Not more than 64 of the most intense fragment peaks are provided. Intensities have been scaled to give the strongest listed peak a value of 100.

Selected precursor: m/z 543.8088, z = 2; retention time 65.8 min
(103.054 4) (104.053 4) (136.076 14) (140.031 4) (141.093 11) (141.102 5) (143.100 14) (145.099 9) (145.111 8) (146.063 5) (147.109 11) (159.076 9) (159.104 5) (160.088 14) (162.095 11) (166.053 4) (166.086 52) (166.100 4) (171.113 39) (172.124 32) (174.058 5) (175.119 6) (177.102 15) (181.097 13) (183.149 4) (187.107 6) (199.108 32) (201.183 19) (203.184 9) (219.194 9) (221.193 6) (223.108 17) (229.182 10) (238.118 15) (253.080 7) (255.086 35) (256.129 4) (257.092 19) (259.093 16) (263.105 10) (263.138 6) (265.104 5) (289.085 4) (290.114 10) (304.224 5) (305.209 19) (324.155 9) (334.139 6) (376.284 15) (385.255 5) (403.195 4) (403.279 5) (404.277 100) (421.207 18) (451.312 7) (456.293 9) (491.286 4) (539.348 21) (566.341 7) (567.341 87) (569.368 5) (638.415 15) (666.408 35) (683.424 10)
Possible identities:
1. (+304.21)-VYVPTGF, 98%
PTMs: an iTRAQ 8-plex tag on the N-terminus; Molecular formula: C46[13C]7H79N10[15N]O13; Calculated mass: 1085.6064 Da; Precursor error: -3.1 ppm; Matched intensity: 56%; Taxon: Homo sapiens
Marked peaks: 136.076 -> Y immonium; 159.076 -> internal TG; 166.086 -> y(1); 171.113 -> internal PT-CO; 181.097 -> internal PT-H2O; 199.108 -> internal PT; 223.108 -> y(2); 238.118 -> internal PTG-H2O; 256.129 -> internal PTG; 263.138 -> internal YV; 305.209 -> intact tag; 324.155 -> y(3); 376.284 -> a(1); 403.195 -> y(4)-H2O; 404.277 -> b(1); 421.207 -> y(4); 539.348 -> a(2); 567.341 -> b(2); 638.415 -> a(3); 666.408 -> b(3)

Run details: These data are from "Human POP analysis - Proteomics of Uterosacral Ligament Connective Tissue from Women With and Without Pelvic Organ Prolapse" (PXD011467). Sample source (organism): Homo sapiens. The study looks for proteins that differ in uterosacral ligament connective tissue between women with pelvic organ prolapse and control women. Tissue from four prolapse patients and four controls was labelled with iTRAQ, and the labelled samples were pooled and analysed together; candidates were checked by western blot. Experimental condition: material: uterosacral ligament connective tissue. For digestion, trypsin was used. The instrument used was Q Exactive.